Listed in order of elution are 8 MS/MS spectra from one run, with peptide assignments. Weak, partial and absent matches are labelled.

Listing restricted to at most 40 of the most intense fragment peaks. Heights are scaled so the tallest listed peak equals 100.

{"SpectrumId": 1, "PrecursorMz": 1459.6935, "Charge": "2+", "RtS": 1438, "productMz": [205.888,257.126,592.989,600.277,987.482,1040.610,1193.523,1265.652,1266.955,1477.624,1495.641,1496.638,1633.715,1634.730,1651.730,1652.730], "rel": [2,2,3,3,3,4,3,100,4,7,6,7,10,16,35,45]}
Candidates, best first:
  HTYPGGVDEETIESHPPTFETLFGTR with an M+1 precursor	tentative, 60%
Annotation: 1265.652 [y_11], 1634.730 [b_15-H2O], 1652.730 [b_15]

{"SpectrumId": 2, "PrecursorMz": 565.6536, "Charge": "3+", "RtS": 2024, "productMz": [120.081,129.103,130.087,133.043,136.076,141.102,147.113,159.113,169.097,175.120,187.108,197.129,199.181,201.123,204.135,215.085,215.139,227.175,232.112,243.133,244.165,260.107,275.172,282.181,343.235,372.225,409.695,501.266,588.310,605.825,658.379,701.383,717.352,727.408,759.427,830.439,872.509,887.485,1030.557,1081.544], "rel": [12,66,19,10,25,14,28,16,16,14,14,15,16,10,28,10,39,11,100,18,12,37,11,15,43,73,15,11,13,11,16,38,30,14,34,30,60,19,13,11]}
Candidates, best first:
  KLELAQFHGQGIPAGK with an M+1 precursor	good, 90%
Formula: C77H124N22O21 | Explained intensity: 38% | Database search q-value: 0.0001
Annotation: 120.081 [immonium F], 129.103 [y_1-H2O], 130.087 [y_1-NH3], 147.113 [y_1], 187.108 [y_2-NH3], 204.135 [y_2], 275.172 [y_3], 282.181 [internal-IPA], 343.235 [a_3], 372.225 [y_4], 605.825 [y_12 2+], 701.383 [b_13-H2O 2+], 727.408 [y_8]

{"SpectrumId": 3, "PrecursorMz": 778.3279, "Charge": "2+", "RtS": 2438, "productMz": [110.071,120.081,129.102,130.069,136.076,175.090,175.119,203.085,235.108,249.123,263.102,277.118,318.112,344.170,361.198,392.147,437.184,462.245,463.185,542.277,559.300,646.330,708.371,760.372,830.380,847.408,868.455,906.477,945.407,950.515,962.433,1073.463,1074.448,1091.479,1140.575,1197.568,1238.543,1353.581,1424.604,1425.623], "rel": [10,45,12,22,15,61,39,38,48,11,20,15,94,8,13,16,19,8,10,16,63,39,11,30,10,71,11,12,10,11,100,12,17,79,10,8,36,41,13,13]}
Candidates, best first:
  MADFEDSNSPTWR	firm, 99%
Formula: C66H94N18O24S | Error: +0.2 ppm | Explained intensity: 86% | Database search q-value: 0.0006 | Cleavage: one end was not made by the enzyme
Annotation: 120.081 [immonium F], 175.090 [a_2], 175.119 [y_1], 203.085 [b_2], 235.108 [internal-DF-CO], 249.123 [internal-FE-CO], 263.102 [internal-DF], 277.118 [internal-FE], 318.112 [b_3], 344.170 [y_2-NH3], 361.198 [y_2], 392.147 [internal-DFE], 462.245 [y_3], 463.185 [internal-ADFE], 542.277 [y_4-NH3], 559.300 [y_4], 646.330 [y_5], 760.372 [y_6], 830.380 [y_7-NH3], 847.408 [y_7], 945.407 [y_8-NH3], 962.433 [y_8], 1073.463 [y_9-H2O], 1074.448 [y_9-NH3], 1091.479 [y_9], 1238.543 [y_10], 1353.581 [y_11], 1424.604 [y_12]

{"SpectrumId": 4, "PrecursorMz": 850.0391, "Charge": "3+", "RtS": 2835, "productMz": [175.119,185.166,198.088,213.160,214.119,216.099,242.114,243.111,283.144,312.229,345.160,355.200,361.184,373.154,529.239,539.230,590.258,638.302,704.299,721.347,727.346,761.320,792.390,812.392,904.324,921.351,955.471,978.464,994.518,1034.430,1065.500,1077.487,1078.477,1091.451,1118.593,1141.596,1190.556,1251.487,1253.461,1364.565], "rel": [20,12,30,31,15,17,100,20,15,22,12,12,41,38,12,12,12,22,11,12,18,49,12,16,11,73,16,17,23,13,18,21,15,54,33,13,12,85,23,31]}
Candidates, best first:
  (+26.02)-TNMPSVASQNQLC(+57.02)GLC(+57.02)GNNDGER	good, 85%
Error: +2.1 ppm | Explained intensity: 68% | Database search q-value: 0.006
Annotation: 175.119 [y_1], 198.088 [internal-SQ-H2O], 214.119 [a_2], 216.099 [internal-SQ], 242.114 [b_2], 243.111 [internal-QN], 345.160 [a_3], 355.200 [internal-PSVA], 361.184 [y_3], 373.154 [b_3], 539.230 [b_5-H2O], 590.258 [y_5], 638.302 [b_6-H2O], 704.299 [y_6], 727.346 [b_7], 761.320 [y_7], 904.324 [y_8-NH3], 921.351 [y_8], 1034.430 [y_9], 1091.451 [y_10], 1251.487 [y_11], 1364.565 [y_12]

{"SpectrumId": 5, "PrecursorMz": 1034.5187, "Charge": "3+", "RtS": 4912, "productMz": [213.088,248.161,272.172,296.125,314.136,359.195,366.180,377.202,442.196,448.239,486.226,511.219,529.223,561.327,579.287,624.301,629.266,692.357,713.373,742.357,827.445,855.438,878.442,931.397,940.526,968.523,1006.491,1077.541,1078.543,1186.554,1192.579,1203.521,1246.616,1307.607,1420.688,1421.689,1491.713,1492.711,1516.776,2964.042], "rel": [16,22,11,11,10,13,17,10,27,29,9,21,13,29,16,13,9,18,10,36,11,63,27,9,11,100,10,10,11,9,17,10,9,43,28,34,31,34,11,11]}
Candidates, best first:
  IDHVNYLLPDTQSLALDDAQWMLAETK with an M+1 precursor	firm, 98%
Formula: C138H214N34O45S | Explained intensity: 84% | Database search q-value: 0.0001
Annotation: 213.088 [internal-PD], 248.161 [y_2], 296.125 [internal-PDT-H2O], 314.136 [internal-PDT], 359.195 [y_3-H2O], 366.180 [b_3], 377.202 [y_3], 442.196 [internal-PDTQ], 448.239 [y_4], 529.223 [internal-PDTQS], 561.327 [y_5], 579.287 [b_5], 692.357 [y_6], 742.357 [b_6], 827.445 [a_7], 855.438 [b_7], 878.442 [y_7], 940.526 [a_8], 968.523 [b_8], 1006.491 [y_8], 1077.541 [y_9], 1078.543 [y_9 M+1], 1192.579 [y_10], 1307.607 [y_11], 1420.688 [y_12], 1421.689 [y_12 M+1], 1491.713 [y_13], 1492.711 [y_13 M+1]

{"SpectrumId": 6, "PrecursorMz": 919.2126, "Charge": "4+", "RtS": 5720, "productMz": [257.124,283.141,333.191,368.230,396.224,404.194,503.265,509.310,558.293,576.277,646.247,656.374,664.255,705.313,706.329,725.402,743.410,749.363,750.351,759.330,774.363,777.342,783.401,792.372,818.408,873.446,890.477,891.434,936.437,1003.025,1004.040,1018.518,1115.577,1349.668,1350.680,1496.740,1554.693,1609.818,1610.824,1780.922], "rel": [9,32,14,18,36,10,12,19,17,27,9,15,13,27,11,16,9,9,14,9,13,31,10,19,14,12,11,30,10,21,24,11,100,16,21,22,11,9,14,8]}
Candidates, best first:
  AGQFVSMAVPSDGSYGIPQGLIFSFPVTIEGGEWK with an M+2 precursor	firm, 99%
Formula: C170H251N39O50S | Explained intensity: 74% | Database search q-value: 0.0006
Annotation: 257.124 [b_3], 283.141 [internal-PQG], 333.191 [y_2], 396.224 [internal-GIPQ], 404.194 [b_4], 503.265 [b_5], 509.310 [internal-PQGLI], 558.293 [y_10 2+], 576.277 [y_5], 656.374 [internal-PQGLIF], 705.313 [y_6], 774.363 [b_8-H2O], 792.372 [b_8], 818.408 [y_7], 873.446 [b_9-H2O], 890.477 [y_16 2+], 891.434 [b_9], 1003.025 [y_18 2+], 1018.518 [y_9], 1115.577 [y_10], 1349.668 [y_12], 1350.680 [y_12 M+1], 1496.740 [y_13], 1554.693 [b_16], 1609.818 [y_14], 1610.824 [y_14 M+1]

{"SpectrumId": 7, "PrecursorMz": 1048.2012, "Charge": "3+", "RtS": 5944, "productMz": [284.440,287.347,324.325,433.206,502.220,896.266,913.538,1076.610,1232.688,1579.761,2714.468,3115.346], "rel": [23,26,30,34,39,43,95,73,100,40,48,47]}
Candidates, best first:
  DETGVTTEVITEFSEASLGVYPVINTIEK with an M+1 precursor	tentative, 60%
Annotation: 502.220 [b_5], 913.538 [y_8], 1076.610 [y_9], 1232.688 [y_11]

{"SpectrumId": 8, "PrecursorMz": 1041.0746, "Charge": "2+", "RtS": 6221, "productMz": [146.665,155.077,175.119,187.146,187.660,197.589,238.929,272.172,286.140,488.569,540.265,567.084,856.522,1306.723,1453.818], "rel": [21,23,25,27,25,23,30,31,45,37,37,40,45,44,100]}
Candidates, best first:
  LGDIDLFSYSLSALSLLPR with an M+1 precursor	good, 90%
Formula: C96H154N22O29 | Explained intensity: 52% | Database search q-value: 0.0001
Annotation: 175.119 [y_1], 272.172 [y_2], 286.140 [b_3], 856.522 [y_8], 1306.723 [y_12], 1453.818 [y_13]

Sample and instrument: Protease used: trypsin. Fragmented using HCD.